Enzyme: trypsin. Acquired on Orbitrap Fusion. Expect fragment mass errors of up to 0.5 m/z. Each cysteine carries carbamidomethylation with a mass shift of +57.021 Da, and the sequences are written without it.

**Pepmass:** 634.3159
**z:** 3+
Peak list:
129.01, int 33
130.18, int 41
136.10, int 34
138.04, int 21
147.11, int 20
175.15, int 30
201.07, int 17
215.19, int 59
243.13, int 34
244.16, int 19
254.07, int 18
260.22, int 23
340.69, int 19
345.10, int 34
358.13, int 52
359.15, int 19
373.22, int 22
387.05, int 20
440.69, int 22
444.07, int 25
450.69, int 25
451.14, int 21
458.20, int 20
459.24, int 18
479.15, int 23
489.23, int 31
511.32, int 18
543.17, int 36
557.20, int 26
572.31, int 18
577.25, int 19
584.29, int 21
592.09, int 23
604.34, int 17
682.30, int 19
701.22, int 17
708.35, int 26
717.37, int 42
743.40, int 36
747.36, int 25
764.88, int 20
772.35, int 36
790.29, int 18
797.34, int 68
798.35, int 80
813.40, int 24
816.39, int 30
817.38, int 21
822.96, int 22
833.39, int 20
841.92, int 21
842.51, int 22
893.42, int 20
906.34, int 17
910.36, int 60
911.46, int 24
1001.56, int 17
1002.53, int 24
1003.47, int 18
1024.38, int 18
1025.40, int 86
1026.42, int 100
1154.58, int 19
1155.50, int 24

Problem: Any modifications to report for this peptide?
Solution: Yes, the peptide is modified: oxidation on M2.

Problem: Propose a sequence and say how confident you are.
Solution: AM[Oxidation]NRPWQGQVNDDIIK
Reliability: almost certain, 99%

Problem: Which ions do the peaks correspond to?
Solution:
mz,ion
147.11,y(1)
260.22,y(2)
373.22,y(3)
717.37,y(6)
816.39,y(7)
1001.56,y(9)
841.92,y(14)^2+
489.23,b(4)
772.35,b(6)
450.69,b(7)^2+
479.15,b(8)^2+
543.17,b(9)^2+
764.88,b(13)^2+
129.01,y(1)-18
201.07,b(2)-18

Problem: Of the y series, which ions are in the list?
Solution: y1, y2, y3, y6, y7, y9 and y14.

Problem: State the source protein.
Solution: Ribosomal protein uS12 methylthiotransferase RimO (rimO, Q10Y85), residues 270 to 285.

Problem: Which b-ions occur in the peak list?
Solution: b4, b6, b7, b8, b9 and b13.